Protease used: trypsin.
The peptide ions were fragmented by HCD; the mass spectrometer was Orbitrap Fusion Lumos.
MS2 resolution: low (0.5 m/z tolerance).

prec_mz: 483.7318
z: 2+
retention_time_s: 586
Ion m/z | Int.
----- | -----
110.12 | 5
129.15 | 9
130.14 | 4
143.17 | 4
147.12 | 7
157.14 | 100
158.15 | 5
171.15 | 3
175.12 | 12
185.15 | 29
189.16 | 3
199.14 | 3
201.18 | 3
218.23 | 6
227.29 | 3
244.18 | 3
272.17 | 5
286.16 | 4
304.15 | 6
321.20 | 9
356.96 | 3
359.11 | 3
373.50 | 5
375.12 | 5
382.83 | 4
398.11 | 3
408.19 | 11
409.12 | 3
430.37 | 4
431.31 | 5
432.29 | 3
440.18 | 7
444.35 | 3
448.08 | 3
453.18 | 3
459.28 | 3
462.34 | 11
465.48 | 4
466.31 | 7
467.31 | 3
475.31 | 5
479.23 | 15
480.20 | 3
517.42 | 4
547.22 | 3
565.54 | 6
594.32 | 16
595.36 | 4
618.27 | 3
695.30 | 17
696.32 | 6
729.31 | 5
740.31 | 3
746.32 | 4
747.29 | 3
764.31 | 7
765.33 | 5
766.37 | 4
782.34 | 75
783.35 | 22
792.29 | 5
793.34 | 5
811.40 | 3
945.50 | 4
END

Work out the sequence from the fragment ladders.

From precursor m/z 483.7318 and charge 2+, the neutral mass comes to 965.449 Da.

For the y series, read from the C-terminus and start from water plus a proton (19.018):
y1 147.12: +128.10 = K/Q
y2 218.23: +71.11 = A
y3 321.20: +102.97 = C
y4 408.19: +86.99 = S
y5 479.23: +71.04 = A
y6 594.32: +115.09 = D
y7 695.30: +100.98 = T
y8 782.34: +87.04 = S
Mass difference, last y ion to MH+: 184.12 = a gap (could be A + L/I, or P + S, in either order)

Reading from the N-terminal end, the b series starts at a proton (1.007):
b2 185.15: +184.14 = a gap (could be A + L/I, or P + S, in either order)
b3 272.17: +87.02 = S

That gives {184.14}STDASCA(K/Q); these steps do not settle the rest.

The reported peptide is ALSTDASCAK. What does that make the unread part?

The gap of 184.14 is AL, calculated 184.121.
Peptide mass: 965.449 Da (calculated).

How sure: secure, 99%
Interpreted peaks: 129.15 = y1-H2O | 147.12 = y1 | 157.14 = a2 | 185.15 = b2 | 201.18 = y2-NH3 | 218.23 = y2 | 244.18 = a3 | 272.17 = b3 | 304.15 = y3-NH3 | 321.20 = y3 | 408.19 = y4 | 409.12 = y4 M+1 | 479.23 = y5 | 480.20 = y5 M+1 | 594.32 = y6 | 595.36 = y6 M+1 | 618.27 = a7 | 695.30 = y7 | 696.32 = y7 M+1 | 764.31 = y8-H2O | 782.34 = y8 | 783.35 = y8 M+1